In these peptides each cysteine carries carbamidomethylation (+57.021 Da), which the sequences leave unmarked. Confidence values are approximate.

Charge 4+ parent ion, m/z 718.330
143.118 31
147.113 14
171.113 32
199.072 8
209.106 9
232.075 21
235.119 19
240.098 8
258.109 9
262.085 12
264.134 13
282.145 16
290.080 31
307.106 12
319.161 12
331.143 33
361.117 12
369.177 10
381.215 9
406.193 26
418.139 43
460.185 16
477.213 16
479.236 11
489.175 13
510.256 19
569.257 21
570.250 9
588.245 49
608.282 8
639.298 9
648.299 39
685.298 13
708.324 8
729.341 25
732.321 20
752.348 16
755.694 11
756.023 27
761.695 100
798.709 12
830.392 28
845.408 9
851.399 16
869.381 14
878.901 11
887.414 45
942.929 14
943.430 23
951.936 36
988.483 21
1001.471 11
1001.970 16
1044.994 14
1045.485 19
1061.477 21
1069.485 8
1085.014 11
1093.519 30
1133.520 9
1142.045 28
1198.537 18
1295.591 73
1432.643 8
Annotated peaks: a2 = 143.118, y1 = 147.113, b2 = 171.113, internal-AC = 232.075, internal-HP = 235.119, internal-EQ-H2O = 240.098, internal-EQ = 258.109, internal-CE-CO = 262.085, internal-PPS-H2O = 264.134, internal-PPS = 282.145, internal-CE = 290.080, y3 = 319.161, b3 = 331.143, internal-ACE = 361.117, internal-PPSV = 381.215, y4 = 406.193, internal-CEQ = 418.139, b4 = 460.185, internal-ACEQ = 489.175, internal-PPSVE = 510.256, y5 = 569.257, b5 = 588.245, y11-H2O^2 = 639.298, y11^2 = 648.299, b6 = 685.298, y20^3 = 729.341, y6 = 732.321, y13^2 = 752.348, y21^3 = 761.695, y15^2 = 830.392, y7 = 845.408, b8 = 869.381, y16-NH3^2 = 878.901, y16^2 = 887.414, y17-H2O^2 = 942.929, y17-NH3^2 = 943.430, y17^2 = 951.936, y18^2 = 1001.471, y18^2+i = 1001.970, y19^2 = 1044.994, y9 = 1061.477, y20^2 = 1093.519, y21-NH3^2 = 1133.520, y21^2 = 1142.045, y10 = 1198.537, y11 = 1295.591, y12 = 1432.643
Candidate sequences:
1) VACEQPPSVENGVAHPHSEIYYSGDK (prob. 99%)
Calculated mass: 2869.2977 Da
Cleavages seen: 21 of 25
Precursor neutral mass: 2869.291 Da
Residues whose order the peaks leave open: V1-A2, G12-V13, S18-E19, G24-D25

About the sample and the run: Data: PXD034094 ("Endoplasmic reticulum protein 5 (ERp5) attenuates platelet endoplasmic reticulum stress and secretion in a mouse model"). The sample was obtained from Mus musculus. The sample was digested using trypsin. Mass spectrometer Q Exactive HF, fragmentation HCD.